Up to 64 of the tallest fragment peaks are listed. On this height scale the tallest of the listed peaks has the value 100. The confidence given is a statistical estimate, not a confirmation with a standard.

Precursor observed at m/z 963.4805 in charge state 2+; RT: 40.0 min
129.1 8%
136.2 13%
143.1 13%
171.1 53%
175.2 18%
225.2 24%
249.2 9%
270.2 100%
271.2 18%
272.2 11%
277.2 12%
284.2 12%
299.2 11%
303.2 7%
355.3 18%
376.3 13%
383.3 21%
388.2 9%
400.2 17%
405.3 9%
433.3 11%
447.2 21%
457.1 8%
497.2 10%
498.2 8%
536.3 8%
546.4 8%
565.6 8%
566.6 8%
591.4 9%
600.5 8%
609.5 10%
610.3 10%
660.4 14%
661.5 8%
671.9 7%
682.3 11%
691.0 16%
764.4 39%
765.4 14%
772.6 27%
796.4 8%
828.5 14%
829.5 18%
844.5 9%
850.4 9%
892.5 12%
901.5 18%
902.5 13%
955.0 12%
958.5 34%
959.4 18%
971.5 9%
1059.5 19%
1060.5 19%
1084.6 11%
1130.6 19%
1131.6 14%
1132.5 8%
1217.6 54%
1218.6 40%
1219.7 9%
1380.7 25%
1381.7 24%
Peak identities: 136.2 [imm Y], 143.1 [a2], 171.1 [b2], 175.2 [y1], 270.2 [b3], 303.2 [y2], 355.3 [a4], 383.3 [b4], 546.4 [b5], 565.6 [y11(2+)], 609.5 [y12(2+)], 691.0 [y13(2+)], 764.4 [y7], 765.4 [y7+i], 772.6 [y14(2+)], 796.4 [b7], 901.5 [y8], 902.5 [y8+i], 958.5 [y9], 959.4 [y9+i], 1059.5 [y10], 1130.6 [y11], 1131.6 [y11+i], 1217.6 [y12], 1218.6 [y12+i], 1380.7 [y13], 1381.7 [y13+i]
Proposed peptide: VAVIYYSATGHGTTMAQR
Confidence: 99%
Close rivals: none
PTMs: none | Calculated mass: 1924.9465 Da | Intensity explained: 61% | Backbone bonds with an ion: 12 of 17 | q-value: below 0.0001

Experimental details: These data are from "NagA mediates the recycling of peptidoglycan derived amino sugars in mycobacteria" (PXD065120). The origin of the sample is Mycolicibacterium smegmatis. Recorded for this sample: material: whole cells; medium: Middlebrook 7H9; time: mid-exponential phase (OD600 0.8); genotype: wild type. Digestion enzyme: trypsin. The mass spectrometer used for acquisition was Orbitrap Fusion. Expect fragment mass errors of up to 0.5 m/z.